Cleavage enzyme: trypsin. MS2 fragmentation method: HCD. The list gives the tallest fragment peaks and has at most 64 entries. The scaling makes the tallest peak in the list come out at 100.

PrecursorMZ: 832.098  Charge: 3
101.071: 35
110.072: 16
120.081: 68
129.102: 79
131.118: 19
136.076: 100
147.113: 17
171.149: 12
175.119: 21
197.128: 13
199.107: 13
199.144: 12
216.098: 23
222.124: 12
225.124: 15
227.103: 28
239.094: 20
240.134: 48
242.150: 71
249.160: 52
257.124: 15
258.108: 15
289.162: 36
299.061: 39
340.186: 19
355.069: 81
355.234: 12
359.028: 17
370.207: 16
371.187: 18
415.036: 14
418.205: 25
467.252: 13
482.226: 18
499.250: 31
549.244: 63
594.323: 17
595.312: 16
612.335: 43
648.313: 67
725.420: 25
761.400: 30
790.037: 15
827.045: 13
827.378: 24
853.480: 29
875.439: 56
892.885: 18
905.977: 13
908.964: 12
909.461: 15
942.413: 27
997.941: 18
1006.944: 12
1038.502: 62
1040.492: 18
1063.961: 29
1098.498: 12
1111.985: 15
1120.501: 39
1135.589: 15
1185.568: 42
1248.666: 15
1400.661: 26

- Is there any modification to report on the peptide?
  None to report.

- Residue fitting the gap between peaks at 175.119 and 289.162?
  The gap equals 114.043 and corresponds to asparagine (N), which has a residue mass of 114.043.

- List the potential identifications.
  1. IQQEILQLQSQFYNLVMENR [0.99]

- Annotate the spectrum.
  101.071 -> imm. Q, 120.081 -> imm. F, 136.076 -> imm. Y, 175.119 -> y1, 216.098 -> int QS, 225.124 -> b2-NH3, 242.150 -> b2, 257.124 -> int QQ, 258.108 -> int QE, 289.162 -> y2, 355.234 -> int ILQ, 370.207 -> b3, 418.205 -> y3, 482.226 -> b4-NH3, 499.250 -> b4, 549.244 -> y4, 594.323 -> b5-H2O, 595.312 -> b5-NH3, 612.335 -> b5, 648.313 -> y5, 725.420 -> b6, 761.400 -> y6, 853.480 -> b7, 875.439 -> y7, 1038.502 -> y8, 1185.568 -> y9, 1400.661 -> y11

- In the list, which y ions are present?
  y1, y2, y3, y4, y5, y6, y7, y8, y9 and y11.

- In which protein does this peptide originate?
  Dynein regulatory complex protein 10 (IQCD, Q96DY2), residues 294 to 313.

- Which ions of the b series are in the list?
  b2, b3, b4, b5, b6 and b7.